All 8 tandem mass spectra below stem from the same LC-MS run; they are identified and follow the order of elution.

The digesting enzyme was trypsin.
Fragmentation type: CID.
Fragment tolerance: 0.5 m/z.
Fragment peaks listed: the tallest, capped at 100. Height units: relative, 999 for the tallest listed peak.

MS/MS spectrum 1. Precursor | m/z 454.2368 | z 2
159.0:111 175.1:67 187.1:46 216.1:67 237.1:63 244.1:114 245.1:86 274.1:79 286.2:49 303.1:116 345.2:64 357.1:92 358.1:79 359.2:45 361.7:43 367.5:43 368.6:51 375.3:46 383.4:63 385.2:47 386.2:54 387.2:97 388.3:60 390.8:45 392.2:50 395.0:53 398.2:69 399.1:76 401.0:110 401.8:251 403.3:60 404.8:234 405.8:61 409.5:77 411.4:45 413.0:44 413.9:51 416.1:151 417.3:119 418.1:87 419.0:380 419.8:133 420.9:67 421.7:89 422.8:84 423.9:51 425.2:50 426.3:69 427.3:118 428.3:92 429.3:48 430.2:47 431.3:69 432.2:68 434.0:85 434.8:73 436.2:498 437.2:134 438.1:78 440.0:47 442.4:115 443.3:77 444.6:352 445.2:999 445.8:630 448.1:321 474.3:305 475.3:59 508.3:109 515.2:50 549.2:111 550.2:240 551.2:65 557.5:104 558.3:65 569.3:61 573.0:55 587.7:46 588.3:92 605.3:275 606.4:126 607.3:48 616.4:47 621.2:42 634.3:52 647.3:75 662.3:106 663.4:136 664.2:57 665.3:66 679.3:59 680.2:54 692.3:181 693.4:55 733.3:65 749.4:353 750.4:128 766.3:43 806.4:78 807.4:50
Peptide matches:
#1 TGGSMSIVR - secure, 99%
Order not fixed by the main ion series: none
Peaks accounted for:
159.0,b2
175.1,y1
216.1,b3
274.1,y2
303.1,b4
387.2,y3
416.1,b5-18
434.0,b5
445.2,precursor-18^2
474.3,y4
475.3,y4+i
588.3,y5-17
605.3,y5
606.4,y5+i
634.3,b7
692.3,y6
693.4,y6+i
733.3,b8
749.4,y7
750.4,y7+i
806.4,y8
807.4,y8+i

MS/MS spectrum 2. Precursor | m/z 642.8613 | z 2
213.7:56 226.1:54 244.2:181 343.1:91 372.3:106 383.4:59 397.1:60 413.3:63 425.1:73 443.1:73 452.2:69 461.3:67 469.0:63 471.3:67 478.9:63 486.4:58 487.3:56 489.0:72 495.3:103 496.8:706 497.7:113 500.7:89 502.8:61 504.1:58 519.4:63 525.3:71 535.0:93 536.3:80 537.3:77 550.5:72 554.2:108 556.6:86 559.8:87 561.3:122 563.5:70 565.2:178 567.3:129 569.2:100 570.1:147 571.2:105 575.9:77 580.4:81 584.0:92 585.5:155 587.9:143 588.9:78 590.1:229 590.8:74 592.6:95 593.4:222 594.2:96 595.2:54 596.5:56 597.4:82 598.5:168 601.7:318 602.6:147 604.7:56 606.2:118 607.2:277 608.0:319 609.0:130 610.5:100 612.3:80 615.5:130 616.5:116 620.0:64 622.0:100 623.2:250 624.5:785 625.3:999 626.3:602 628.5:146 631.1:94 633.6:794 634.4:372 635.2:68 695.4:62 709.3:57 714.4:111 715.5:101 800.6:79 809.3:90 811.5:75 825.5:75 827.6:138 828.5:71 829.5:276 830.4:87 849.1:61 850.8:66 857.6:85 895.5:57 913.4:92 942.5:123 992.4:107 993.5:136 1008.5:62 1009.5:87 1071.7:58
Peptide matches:
#1 VNEIDTQLKPK - secure, 99%
Order not fixed by the main ion series: T6-Q7, P10-K11
Peaks accounted for:
226.1,y2-18
244.2,y2
343.1,b3
372.3,y3
554.2,b5-17
593.4,y10^2
633.6,precursor-18^2
714.4,y6
800.6,b7
811.5,y7-18
829.5,y7
830.4,y7+i
895.5,b8-18
913.4,b8
942.5,y8
1071.7,y9

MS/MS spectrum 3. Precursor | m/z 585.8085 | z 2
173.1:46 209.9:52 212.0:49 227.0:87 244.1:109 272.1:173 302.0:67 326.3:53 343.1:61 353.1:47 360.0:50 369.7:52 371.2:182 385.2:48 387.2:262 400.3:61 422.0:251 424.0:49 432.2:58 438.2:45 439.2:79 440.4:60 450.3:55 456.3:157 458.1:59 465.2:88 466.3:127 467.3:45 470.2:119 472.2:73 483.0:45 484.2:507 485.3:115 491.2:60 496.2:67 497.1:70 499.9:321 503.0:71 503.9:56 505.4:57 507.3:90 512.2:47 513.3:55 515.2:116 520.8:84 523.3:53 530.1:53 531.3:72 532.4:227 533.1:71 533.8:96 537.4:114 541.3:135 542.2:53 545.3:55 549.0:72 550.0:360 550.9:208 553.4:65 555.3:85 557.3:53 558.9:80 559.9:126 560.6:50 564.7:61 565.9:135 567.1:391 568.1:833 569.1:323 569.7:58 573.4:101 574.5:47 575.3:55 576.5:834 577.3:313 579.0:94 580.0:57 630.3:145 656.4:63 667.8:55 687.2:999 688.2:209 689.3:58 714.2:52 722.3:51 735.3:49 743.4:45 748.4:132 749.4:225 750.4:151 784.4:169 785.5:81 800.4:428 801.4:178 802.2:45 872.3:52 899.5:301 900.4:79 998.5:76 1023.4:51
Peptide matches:
#1 TAVVIGDQPDR - secure, 99%
Order not fixed by the main ion series: T1-A2, P9-R11
Peaks accounted for:
173.1,b2
244.1,a3
272.1,b3
343.1,a4
353.1,b4-18
371.2,b4
387.2,y3
456.3,a5
466.3,b5-18
467.3,b5-18+i
484.2,b5
485.3,b5+i
499.9,y9^2
513.3,a6
515.2,y4
523.3,b6-18
541.3,b6
542.2,b6+i
576.5,precursor-18^2
630.3,y5
656.4,b7
687.2,y6
688.2,y6+i
784.4,b8
785.5,b8+i
800.4,y7
801.4,y7+i
899.5,y8
900.4,y8+i
998.5,y9

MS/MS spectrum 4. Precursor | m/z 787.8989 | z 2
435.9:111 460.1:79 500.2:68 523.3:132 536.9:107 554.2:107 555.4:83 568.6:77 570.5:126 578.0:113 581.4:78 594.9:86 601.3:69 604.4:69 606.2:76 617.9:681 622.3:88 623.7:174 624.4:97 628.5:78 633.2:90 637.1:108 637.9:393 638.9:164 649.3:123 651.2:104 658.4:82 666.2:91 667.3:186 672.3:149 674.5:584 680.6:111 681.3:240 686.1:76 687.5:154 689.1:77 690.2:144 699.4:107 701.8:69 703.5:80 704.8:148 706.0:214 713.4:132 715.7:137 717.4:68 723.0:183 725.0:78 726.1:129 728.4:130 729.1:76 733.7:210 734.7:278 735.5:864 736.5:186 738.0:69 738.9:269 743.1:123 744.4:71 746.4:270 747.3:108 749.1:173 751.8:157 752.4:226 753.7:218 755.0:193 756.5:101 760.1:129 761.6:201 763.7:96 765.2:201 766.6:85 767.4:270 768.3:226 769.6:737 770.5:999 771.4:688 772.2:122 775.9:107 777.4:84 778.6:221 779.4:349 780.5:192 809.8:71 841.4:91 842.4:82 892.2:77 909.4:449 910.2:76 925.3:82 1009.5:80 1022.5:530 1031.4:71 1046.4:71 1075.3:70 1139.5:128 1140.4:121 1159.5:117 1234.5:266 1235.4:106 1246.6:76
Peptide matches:
#1 LNLPQNQTDNVYR - probable, 95%
Order not fixed by the main ion series: L1-N2, P4-Q5, N6-Q7, D9-R13
Peaks accounted for:
617.9,y10^2
666.2,y5
674.5,y11^2
767.4,y6
909.4,b8
1009.5,y8
1234.5,y10
1235.4,y10+i

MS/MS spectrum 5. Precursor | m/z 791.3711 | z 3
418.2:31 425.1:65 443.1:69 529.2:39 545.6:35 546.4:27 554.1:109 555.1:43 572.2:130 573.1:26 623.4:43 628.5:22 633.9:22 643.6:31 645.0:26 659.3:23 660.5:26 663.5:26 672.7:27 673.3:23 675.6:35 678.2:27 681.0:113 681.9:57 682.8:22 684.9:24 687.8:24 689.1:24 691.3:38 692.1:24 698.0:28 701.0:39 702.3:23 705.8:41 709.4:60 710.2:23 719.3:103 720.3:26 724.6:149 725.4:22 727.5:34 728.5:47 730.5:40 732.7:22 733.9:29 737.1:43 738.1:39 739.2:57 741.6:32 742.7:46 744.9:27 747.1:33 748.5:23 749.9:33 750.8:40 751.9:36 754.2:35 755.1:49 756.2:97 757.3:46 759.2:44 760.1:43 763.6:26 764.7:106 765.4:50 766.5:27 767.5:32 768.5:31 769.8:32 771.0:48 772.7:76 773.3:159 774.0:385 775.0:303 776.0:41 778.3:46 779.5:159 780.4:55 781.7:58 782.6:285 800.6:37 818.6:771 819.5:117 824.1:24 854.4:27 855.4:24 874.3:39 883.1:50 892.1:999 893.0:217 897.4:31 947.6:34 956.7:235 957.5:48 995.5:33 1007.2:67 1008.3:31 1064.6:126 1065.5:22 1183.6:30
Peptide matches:
#1 EDDTEFSTSDGVTELTVKPSSK - secure, 99%
Order not fixed by the main ion series: E1-D2, D3-T4, S7-T8, D10-K18, P19-K22
Peaks accounted for:
418.2,y4
572.2,b5-18
573.1,b5-18+i
681.0,y13^2
719.3,b6-18
720.3,b6-18+i
724.6,y14^2
818.6,y16^2
892.1,y17^2
956.7,y18^2
1064.6,y20^2

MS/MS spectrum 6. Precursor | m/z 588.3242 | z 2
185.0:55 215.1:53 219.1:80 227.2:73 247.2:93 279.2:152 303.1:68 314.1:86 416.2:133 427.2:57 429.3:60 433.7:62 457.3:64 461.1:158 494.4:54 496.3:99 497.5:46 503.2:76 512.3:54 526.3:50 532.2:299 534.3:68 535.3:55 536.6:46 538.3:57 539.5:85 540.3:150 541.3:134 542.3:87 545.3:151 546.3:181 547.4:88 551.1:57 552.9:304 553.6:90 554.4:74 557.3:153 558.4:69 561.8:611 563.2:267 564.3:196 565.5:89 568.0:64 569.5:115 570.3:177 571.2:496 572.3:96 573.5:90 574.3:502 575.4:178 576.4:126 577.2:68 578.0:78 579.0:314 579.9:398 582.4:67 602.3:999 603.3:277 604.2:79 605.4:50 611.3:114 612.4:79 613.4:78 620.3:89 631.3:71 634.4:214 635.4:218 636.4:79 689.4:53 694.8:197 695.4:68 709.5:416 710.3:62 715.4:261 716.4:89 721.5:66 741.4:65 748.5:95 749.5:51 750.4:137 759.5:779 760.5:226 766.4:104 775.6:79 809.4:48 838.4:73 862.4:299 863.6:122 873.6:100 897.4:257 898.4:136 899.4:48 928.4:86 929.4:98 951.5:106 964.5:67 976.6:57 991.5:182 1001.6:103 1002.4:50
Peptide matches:
#1 LAEFLGEIQR - secure, 99%
Order not fixed by the main ion series: L1-A2
Peaks accounted for:
185.0,b2
303.1,y2
314.1,b3
416.2,y3
461.1,b4
496.3,y8^2
545.3,y4
546.3,a5
574.3,b5
575.4,b5+i
579.0,precursor-18^2
602.3,y5
603.3,y5+i
631.3,b6
715.4,y6
716.4,y6+i
862.4,y7
863.6,y7+i
991.5,y8
1001.6,b9
1002.4,b9+i

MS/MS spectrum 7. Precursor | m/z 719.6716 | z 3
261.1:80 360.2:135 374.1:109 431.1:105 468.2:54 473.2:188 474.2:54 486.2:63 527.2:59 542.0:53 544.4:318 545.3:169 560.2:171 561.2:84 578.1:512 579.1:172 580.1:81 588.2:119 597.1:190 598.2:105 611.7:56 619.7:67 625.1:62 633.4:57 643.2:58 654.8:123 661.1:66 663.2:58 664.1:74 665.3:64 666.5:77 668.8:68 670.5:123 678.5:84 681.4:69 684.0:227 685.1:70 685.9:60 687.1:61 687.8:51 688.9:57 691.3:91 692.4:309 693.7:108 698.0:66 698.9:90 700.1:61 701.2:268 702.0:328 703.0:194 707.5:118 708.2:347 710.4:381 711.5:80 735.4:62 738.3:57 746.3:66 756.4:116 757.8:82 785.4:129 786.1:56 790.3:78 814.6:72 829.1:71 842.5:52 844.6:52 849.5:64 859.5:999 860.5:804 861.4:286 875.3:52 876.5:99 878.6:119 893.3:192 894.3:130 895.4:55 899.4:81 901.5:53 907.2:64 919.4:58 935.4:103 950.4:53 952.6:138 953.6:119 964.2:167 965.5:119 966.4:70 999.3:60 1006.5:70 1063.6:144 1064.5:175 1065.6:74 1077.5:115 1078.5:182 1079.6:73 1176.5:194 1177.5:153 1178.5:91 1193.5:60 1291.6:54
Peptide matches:
#1 AAGSGGELLYC[Carbamidomethyl]GATNFDAINR - probable, 90%
Order not fixed by the main ion series: A1-E7, G12-A13, I19-R21
Peaks accounted for:
473.2,y4
474.2,y4+i
588.2,y5
619.7,y11^2
643.2,b8
654.8,b14^2
692.4,y12-18^2
701.2,y12^2
735.4,y6
738.3,b9-18
756.4,b9
757.8,y13^2
785.4,b16^2
814.6,y14^2
849.5,y7
878.6,b18^2
901.5,b10-18
919.4,b10
950.4,y8
1078.5,y10

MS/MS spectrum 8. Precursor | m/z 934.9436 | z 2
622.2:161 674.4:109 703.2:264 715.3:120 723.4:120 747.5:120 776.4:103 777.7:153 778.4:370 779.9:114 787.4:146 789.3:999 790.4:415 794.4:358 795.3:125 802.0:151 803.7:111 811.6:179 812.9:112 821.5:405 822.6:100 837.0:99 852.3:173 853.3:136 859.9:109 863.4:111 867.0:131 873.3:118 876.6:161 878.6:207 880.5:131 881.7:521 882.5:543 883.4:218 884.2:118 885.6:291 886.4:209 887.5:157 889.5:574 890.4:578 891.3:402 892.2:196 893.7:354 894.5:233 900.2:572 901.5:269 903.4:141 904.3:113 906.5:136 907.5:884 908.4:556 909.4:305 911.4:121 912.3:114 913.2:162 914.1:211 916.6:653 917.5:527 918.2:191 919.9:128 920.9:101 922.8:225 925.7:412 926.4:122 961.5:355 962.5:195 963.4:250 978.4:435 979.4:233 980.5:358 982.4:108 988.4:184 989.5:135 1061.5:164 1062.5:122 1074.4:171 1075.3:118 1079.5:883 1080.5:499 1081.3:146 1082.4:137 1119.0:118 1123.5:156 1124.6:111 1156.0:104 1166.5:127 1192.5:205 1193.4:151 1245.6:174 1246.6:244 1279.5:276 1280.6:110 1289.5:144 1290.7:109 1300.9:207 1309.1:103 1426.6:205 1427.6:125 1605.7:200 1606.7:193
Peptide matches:
#1 NLSQFSGFVWTDNPEK - probable, 90%
Order not fixed by the main ion series: N1-L2, S3-Q4, G7-F8, T11-K16
Peaks accounted for:
703.2,y6
821.5,y14^2
863.4,b8-18
881.7,b8
889.5,y7
925.7,precursor-18^2
963.4,b9-17
980.5,b9
988.4,y8
989.5,y8+i
1166.5,b10
1192.5,y10
1193.4,y10+i
1279.5,y11
1280.6,y11+i
1426.6,y12
1427.6,y12+i